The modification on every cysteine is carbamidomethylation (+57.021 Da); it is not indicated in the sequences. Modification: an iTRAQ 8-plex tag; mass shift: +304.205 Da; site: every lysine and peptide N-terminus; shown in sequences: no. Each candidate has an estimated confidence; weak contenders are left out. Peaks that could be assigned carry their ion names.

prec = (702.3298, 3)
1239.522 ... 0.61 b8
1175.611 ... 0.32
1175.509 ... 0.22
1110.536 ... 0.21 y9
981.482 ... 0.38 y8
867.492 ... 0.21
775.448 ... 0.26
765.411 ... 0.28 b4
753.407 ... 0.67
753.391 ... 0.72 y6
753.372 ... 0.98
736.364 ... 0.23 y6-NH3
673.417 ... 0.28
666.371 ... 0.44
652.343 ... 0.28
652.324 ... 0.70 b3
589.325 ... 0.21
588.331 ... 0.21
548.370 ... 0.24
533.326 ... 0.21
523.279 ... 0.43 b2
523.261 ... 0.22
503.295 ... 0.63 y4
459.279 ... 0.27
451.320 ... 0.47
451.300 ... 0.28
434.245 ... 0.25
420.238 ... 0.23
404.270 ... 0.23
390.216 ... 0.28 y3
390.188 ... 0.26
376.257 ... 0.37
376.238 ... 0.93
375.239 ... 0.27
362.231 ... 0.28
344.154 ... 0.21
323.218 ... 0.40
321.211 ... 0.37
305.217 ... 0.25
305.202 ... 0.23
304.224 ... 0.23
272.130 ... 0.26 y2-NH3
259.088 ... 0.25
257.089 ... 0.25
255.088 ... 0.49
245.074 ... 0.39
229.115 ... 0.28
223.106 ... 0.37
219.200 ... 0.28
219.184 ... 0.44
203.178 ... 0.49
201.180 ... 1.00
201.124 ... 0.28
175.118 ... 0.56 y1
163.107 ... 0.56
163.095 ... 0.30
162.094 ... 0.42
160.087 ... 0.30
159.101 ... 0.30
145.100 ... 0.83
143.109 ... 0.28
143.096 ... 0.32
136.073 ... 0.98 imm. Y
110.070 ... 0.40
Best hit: AM(ox)ELDDEDISYLTNR
Chance of being right: 0.99
Mods: oxidation on M2 | Calculated monoisotopic mass: 2103.9937 Da | Mass error: -12.4 ppm | Explained intensity: 25% | Backbone bonds with an ion: 10 of 14 | Precursor neutral mass: 2103.968 Da

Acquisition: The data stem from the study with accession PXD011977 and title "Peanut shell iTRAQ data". Sample: Arachis hypogaea. Sample conditions: run type: fraction series; material: shell; extract: high-pH reversed-phase peptide fraction; itraq channels: mixed treatment conditions. Enzymatic digestion was performed using trypsin. Spectrometer: TripleTOF 5600.